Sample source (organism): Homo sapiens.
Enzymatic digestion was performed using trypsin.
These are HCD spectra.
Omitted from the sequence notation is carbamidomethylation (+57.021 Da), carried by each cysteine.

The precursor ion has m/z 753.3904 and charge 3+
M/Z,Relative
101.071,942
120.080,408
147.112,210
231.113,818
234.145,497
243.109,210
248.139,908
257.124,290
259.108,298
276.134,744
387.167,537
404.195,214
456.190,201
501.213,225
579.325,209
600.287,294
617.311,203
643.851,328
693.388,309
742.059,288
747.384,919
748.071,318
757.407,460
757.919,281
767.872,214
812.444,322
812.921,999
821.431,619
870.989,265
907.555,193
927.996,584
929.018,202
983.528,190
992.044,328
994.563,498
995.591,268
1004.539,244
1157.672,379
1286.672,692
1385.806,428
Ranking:
1. QFQNVQQVEYSSIRGFLSK (99%)
Intensity explained: 72%
Protein match: E3 ubiquitin-protein ligase RNF213 (RNF213, Q63HN8)
Measured neutral mass: 2257.149 Da
Residues the ladder does not order: Q1-F2, N4-V5, S11-L17
Fragment assignments:
101.071 → a1
120.080 → imm(F)
147.112 → y1
234.145 → y2
243.109 → internal-QN
248.139 → a2
257.124 → internal-QQ
259.108 → b2-NH3
276.134 → b2
387.167 → b3-NH3
404.195 → b3
501.213 → b4-NH3
579.325 → y10²⁺
600.287 → b5-NH3
617.311 → b5
643.851 → y11²⁺
693.388 → y12²⁺
747.384 → precursor-H2O³⁺
757.407 → y13²⁺
812.444 → y14-H2O²⁺
812.921 → y14-NH3²⁺
821.431 → y14²⁺
927.996 → y16²⁺
994.563 → y9
1286.672 → y11